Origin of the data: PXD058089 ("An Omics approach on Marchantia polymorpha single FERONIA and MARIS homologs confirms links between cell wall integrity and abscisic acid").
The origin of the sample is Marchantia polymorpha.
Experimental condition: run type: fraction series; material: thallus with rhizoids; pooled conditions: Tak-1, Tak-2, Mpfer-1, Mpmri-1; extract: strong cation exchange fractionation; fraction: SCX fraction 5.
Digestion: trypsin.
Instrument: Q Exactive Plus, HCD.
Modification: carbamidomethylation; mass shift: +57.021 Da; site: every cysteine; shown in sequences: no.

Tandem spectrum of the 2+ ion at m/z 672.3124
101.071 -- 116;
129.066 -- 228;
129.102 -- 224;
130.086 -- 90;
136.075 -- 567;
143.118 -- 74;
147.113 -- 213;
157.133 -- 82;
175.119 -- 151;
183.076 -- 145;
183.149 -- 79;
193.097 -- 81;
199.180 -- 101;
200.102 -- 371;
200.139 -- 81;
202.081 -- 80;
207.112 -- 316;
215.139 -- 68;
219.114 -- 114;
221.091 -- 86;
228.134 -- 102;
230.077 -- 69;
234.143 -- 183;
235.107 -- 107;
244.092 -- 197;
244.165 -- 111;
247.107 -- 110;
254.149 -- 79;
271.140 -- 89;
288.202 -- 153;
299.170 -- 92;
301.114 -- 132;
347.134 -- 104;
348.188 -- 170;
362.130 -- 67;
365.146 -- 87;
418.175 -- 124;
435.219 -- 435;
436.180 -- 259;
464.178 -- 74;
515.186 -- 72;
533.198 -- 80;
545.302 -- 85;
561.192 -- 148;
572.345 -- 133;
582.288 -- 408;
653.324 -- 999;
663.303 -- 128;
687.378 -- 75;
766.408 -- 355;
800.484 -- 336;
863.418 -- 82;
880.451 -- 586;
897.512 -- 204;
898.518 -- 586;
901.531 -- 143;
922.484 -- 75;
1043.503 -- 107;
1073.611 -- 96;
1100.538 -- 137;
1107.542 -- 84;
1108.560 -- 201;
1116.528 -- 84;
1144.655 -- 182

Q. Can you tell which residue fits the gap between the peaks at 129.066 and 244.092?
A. Observed 115.026, residue mass 115.027, matched to aspartate (D).

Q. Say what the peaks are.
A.
| m/z | ion |
|---|---|
| 147.113 | y1+ |
| 234.143 | y2+ |
| 348.188 | y3+ |
| 435.219 | y4+ |
| 582.288 | y5+ |
| 653.324 | y6+ |
| 766.408 | y7+ |
| 880.451 | y8+ |
| 1100.538 | y10+ |
| 129.066 | b2+ |
| 244.092 | b3+ |
| 301.114 | b4+ |
| 464.178 | b5+ |
| 129.102 | y1-H2O+ |
| 130.086 | y1-NH3+ |
| 863.418 | y8-NH3+ |
| 561.192 | b6-NH3+ |
| 101.071 | a2+ |
| 436.180 | a5+ |
| 663.303 | p-H2O++ |
| 193.097 | int GY-CO |
| 200.139 | int NI-CO |
| 202.081 | int SN |
| 207.112 | int FS-CO |
| 219.114 | int AF |
| 221.091 | int GY |
| 228.134 | int NI |
| 230.077 | int GDG |
| 235.107 | int FS |
| 299.170 | int NIA |
| 136.075 | immonium Y |

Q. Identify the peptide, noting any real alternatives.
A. AGDGYNIAFSNSK
Posterior probability: 99%
Looks chimeric with: AQATATPGSVILSK/2 at m/z 672.38, with b2+ 200.102, b3+ 271.140, y8+ 800.484, y9+ 901.531, y12+ 1144.655